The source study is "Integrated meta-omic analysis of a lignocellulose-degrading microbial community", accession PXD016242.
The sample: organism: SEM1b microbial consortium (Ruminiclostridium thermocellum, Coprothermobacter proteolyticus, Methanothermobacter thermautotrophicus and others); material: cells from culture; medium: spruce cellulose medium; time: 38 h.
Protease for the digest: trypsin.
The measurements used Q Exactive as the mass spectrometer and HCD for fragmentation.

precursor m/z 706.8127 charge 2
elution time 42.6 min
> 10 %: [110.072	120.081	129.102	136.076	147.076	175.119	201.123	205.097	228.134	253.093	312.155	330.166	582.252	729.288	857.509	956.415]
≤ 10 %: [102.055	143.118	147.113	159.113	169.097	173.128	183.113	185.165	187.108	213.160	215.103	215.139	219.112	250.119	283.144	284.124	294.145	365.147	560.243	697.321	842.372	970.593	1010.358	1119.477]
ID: DHSELM(ox)LNYFGA, probability 0.99
Elemental formula: C62H89N15O21S | Theoretical neutral mass: 1411.6078 Da | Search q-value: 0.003 | Protein: 3-phosphoshikimate 1-carboxyvinyltransferase (aroA, A3DGD9) | Position in protein: 192-203 | Organism: Acetivibrio thermocellus | Measured neutral mass: 1411.611 Da | Cleavage: one end was not made by the enzyme
Ions assigned: 147.076: y2, 294.145: y3, 253.093: b2, 582.252: b5, 729.288: b6, 365.147: b6²⁺, 842.372: b7, 956.415: b8, 1119.477: b9, 560.243: b9²⁺, 205.097: int FG, 228.134: int LN, 312.155: int SEL-H2O, 330.166: int SEL, 102.055: immonium E, 110.072: immonium H, 120.081: immonium F, 136.076: immonium Y